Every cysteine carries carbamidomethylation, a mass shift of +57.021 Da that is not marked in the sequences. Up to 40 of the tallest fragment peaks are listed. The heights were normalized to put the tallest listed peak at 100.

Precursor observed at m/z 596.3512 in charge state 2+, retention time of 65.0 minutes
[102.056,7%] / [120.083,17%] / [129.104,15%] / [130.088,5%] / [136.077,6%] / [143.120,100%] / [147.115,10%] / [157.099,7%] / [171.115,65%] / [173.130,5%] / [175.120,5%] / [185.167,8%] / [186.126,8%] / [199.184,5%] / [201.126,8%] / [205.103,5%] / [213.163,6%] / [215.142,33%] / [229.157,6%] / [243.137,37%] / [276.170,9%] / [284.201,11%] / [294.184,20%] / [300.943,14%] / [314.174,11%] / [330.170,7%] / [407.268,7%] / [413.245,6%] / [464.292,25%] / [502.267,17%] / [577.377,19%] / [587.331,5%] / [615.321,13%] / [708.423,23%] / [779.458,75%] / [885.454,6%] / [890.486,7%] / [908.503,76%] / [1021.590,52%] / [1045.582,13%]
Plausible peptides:
1. AVIEAMLGLFK, probability 99%
Error: +12.2 ppm; Share of listed intensity explained: 86%; Cleavages seen: 9 of 10; Protein: Cysteine--tRNA ligase (cysS, A0AAW9JV84); Measured neutral mass: 1190.688 Da; Order not fixed by the main ion series: A1-V2
Matched peaks: imm(E) = 102.06 | imm(F) = 120.08 | y1-H2O = 129.10 | y1-NH3 = 130.09 | a2 = 143.12 | y1 = 147.12 | b2 = 171.12 | internal VI-CO = 185.17 | internal VI = 213.16 | internal IE-CO = 215.14 | internal IE = 243.14 | b3 = 284.20 | y2 = 294.18 | internal IEA = 314.17 | y3 = 407.27 | b4 = 413.25 | y4 = 464.29 | y5 = 577.38 | a6 = 587.33 | b6 = 615.32 | y6 = 708.42 | y7 = 779.46 | y8-H2O = 890.49 | y8 = 908.50 | y9 = 1021.59 | b10 = 1045.58

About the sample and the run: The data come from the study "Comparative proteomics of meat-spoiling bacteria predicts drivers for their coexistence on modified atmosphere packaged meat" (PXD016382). Sample details: material: bacterial cells; medium: meat simulation medium; time: exponential growth phase. The digesting enzyme was trypsin. Acquisition details: instrument Q Exactive HF-X, fragmentation HCD.